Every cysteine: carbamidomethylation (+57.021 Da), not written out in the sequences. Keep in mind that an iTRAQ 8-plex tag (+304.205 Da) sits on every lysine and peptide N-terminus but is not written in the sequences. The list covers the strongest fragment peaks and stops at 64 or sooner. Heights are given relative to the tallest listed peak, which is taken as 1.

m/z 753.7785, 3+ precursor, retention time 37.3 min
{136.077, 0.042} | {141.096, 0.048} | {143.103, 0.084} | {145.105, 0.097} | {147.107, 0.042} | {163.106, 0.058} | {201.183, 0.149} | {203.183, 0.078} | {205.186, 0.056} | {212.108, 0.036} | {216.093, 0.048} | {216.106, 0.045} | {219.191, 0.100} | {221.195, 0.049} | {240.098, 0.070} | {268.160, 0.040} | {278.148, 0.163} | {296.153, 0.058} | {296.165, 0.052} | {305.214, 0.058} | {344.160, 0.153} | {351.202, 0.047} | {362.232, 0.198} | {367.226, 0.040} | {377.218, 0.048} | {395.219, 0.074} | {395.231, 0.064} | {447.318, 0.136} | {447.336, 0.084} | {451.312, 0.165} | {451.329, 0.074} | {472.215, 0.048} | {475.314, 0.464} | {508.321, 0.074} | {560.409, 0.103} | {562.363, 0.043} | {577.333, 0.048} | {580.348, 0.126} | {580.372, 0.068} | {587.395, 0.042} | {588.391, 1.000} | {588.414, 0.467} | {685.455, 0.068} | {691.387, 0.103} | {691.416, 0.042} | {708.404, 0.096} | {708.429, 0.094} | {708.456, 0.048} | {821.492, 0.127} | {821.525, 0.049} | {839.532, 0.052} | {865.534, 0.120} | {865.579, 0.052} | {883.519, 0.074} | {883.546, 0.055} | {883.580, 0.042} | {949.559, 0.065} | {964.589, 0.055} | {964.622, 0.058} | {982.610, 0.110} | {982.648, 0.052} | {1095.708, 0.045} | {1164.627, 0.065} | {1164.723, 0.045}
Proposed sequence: GLLPPTVISQQLQEK
Match confidence: confident
Mods: only the fixed ones
Molecular formula: C88[13C]14H175N25[15N]2O29
Calculated monoisotopic mass: 2258.3459 Da
Error: -14.3 ppm
Intensity explained: 48%
Cleavages seen: 12 of 14
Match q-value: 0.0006
Protein match: Malic enzyme (Ahy_B05g074743, A0A444YZP5)
Protein's organism: Arachis hypogaea
Precursor neutral mass: 2258.314 Da
Peak annotations: b1 = 362.23, a2 = 447.32, y1 = 451.31, b2 = 475.31, a3 = 560.41, y2 = 580.37, b3 = 588.39, b4 = 685.46, y3-NH3 = 691.39, y3 = 708.43, y4 = 821.49, b6-H2O = 865.53, b6 = 883.55, y5 = 949.56, b7-H2O = 964.62, b7 = 982.61, b8 = 1095.71, y7 = 1164.63, b9-H2O = 1164.72

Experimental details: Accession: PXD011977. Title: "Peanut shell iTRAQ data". Biological source: Arachis hypogaea. Sample details: run type: fraction series; material: shell; extract: high-pH reversed-phase peptide fraction; itraq channels: mixed treatment conditions. The digesting enzyme was trypsin. The data come from TripleTOF 5600.